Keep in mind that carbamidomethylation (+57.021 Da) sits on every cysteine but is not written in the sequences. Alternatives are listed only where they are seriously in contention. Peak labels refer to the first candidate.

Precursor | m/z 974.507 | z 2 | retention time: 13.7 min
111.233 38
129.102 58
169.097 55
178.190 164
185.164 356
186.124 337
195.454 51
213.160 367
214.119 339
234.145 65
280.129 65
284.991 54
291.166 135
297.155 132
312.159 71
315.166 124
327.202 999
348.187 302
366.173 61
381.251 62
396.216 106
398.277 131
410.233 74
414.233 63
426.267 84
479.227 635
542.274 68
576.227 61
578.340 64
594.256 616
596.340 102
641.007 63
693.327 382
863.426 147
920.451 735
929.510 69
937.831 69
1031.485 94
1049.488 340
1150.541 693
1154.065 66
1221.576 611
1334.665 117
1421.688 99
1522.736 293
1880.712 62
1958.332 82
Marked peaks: 129.102 (y(1)-18), 185.164 (a(2)), 186.124 (int VN-28), 213.160 (b(2)), 214.119 (int VN), 234.145 (y(2)), 291.166 (y(3)), 297.155 (int NVT-18), 315.166 (int NVT), 327.202 (b(3)), 348.187 (y(4)), 398.277 (a(4)), 414.233 (int VNVT), 426.267 (b(4)), 479.227 (y(5)), 594.256 (y(6)), 596.340 (b(6)-18), 693.327 (y(7)), 863.426 (y(9)), 920.451 (y(10)), 1031.485 (y(11)-18), 1049.488 (y(11)), 1150.541 (y(12)), 1221.576 (y(13)), 1334.665 (y(14)), 1421.688 (y(15)), 1522.736 (y(16))
Matches:
* IVNVTSLATEGGLVDMGGSK - 0.99
Matched intensity: 86%
Bond coverage: 16 of 19
Measured neutral mass: 1946.999 Da

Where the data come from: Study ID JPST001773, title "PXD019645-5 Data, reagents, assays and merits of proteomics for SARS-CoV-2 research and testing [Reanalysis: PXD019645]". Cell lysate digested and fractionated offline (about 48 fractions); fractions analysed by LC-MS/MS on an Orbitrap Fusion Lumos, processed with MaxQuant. Digestion enzyme: trypsin. Spectra were acquired on Orbitrap Fusion Lumos.